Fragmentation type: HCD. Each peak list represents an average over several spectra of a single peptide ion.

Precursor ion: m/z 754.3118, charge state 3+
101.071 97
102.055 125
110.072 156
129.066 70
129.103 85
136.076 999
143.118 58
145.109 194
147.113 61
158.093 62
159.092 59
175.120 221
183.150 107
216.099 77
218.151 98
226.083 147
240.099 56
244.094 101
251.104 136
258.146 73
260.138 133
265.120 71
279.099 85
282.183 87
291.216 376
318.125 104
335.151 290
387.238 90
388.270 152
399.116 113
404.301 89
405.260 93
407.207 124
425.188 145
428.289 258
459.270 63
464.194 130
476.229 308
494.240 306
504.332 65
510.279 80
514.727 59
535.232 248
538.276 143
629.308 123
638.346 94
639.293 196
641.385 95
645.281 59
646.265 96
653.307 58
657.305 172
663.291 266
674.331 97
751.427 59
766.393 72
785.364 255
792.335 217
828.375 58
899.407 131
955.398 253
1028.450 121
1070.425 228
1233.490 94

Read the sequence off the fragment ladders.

For the precursor at m/z 754.3118 in charge state 3+, the neutral mass is 2259.914 Da.

y series, read from the C-terminus, starting from water plus a proton (19.018):
y1 175.120: +156.102 = R
y ion 335.151: +160.031 = a gap that could be C + G
y ion 464.194: +129.043 = E
y ion 535.232: +71.038 = A
y ion 663.291: +128.059 = Q
y ion 792.335: +129.044 = E
y ion 955.398: +163.063 = Y
y ion 1070.425: +115.027 = D
y ion 1233.490: +163.065 = Y
From the last y ion to the intact peptide (MH+): 1027.43 = a stretch of undetermined residues

b series read N-terminus first; origin at a proton (1.007):
b1 260.138: +259.131 = D with the terminal +144.10
b2 407.207: +147.069 = F
b3 494.240: +87.033 = S
b4 657.305: +163.065 = Y
b5 785.364: +128.059 = Q
b6 899.407: +114.043 = N
b7 1028.450: +129.043 = E

That gives [iTRAQ4plex]-DFSYQNEYDYEQAE[160.031 Da]R; these steps do not settle the rest.

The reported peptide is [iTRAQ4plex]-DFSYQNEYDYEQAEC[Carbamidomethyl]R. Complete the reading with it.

C[Carbamidomethyl] weighs 160.031, for the gap of 160.031.
Total: 2259.914 Da calculated, 2259.914 Da from the precursor.

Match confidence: 99%
Peak annotations:
ion	m/z
Y immonium	136.076
b3-H2O	476.229
b3	494.240
y2	335.151
y5	663.291
b5	785.364
y7	955.398
y4	535.232
y8	1070.425
y1	175.120
y6	792.335
b4-H2O	639.293
tag ion	145.109
b4	657.305
internal NE-H2O	226.083
internal SY	251.104
b1	260.138
b6	899.407
y3	464.194
E immonium	102.055
b2	407.207
a4	629.308
b7	1028.450
y2-NH3	318.125
internal NE	244.094
Q immonium	101.071
y5-NH3	646.265
y9	1233.490
internal YD	279.099
internal NE-CO	216.099
y1-NH3	158.093
y5-H2O	645.281